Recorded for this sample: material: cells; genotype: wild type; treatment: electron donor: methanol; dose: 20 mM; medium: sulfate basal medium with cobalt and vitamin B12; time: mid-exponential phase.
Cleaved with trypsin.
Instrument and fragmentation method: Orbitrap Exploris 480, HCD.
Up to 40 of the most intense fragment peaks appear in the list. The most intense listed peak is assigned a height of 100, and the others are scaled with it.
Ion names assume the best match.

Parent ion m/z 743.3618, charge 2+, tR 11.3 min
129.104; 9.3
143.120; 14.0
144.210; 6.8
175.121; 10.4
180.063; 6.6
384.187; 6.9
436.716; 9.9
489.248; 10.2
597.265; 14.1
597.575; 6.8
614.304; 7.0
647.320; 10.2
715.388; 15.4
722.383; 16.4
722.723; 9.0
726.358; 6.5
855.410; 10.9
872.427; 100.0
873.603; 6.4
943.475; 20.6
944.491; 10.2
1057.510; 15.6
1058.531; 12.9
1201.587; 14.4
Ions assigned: y(1) +R at 175.121; y(4) +ANE at 489.248; y(6) +SA at 647.320; y(8) +PQ at 872.427; y(8) 2+ at 436.716; y(9) +A at 943.475; y(10) +N at 1057.510; y(12) +GS at 1201.587; b(7) at 614.304; y(8)-NH3 at 855.410; b(7)-NH3 at 597.265; a(2) at 143.120
Peptide call: GLNGSNAPQSAANER
Conf.: 90%
Modified residues: none
Chemical formula: C58H96N22O24
Theoretical neutral mass: 1484.6968 Da
Share of listed intensity explained: 68%
Backbone bonds with an ion: 7 of 14
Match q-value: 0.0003
Protein: Aminoglycoside phosphotransferase family protein (C3Y92_09350, A0A4P6HJX5)
Protein positions: 68-82
Precursor neutral mass: 1484.709 Da